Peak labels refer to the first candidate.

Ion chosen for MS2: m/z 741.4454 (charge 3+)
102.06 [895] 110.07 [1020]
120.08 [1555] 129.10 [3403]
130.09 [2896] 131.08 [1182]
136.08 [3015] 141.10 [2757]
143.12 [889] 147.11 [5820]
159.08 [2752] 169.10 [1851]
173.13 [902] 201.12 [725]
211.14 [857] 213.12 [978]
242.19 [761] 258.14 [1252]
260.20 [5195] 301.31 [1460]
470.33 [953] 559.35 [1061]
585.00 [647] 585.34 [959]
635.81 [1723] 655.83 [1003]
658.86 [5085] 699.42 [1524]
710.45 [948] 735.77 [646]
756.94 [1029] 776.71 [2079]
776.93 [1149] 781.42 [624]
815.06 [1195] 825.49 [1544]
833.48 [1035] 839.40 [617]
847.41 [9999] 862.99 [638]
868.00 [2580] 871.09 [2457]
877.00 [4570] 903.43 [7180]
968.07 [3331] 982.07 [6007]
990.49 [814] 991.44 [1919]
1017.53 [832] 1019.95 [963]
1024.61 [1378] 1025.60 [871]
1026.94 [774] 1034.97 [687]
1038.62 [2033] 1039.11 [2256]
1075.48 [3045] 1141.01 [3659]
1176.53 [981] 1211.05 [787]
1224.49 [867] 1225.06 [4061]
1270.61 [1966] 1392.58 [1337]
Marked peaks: 129.10 -> y1-H2O; 130.09 -> y1-NH3; 147.11 -> y1; 242.19 -> y2-H2O; 260.20 -> y2; 470.33 -> y4; 699.42 -> y13²⁺; 710.45 -> b6; 735.77 -> p-NH3³⁺; 756.94 -> y14²⁺; 776.93 -> b14²⁺; 825.49 -> b7; 833.48 -> b15²⁺; 868.00 -> b16-H2O²⁺; 877.00 -> b16²⁺; 968.07 -> y18-H2O²⁺; 982.07 -> b18²⁺; 1024.61 -> y19-H2O²⁺; 1025.60 -> b9; 1038.62 -> b19²⁺
Likeliest peptide: RIVLIDDSIVRGNTISPIIK
P(correct): 90%
Mods: none; Chemical formula: C99H176N28O29; Monoisotopic mass: 2221.3158 Da; Mass error: -0.6 ppm; Bonds covered: 8 of 19; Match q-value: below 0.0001; Residues the ladder does not order: R1-D6, S8-I9, V10-T14, P17-I18

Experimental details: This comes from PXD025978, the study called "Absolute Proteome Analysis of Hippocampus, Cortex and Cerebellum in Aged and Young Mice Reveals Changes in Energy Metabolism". Sample from Mus musculus. Sample conditions: strain: C57BL/10J; extract: SDS lysate, MED FASP LysC and trypsin digest. Proteins were proteolysed with trypsin. MS instrument: Q Exactive HF | fragmentation: HCD.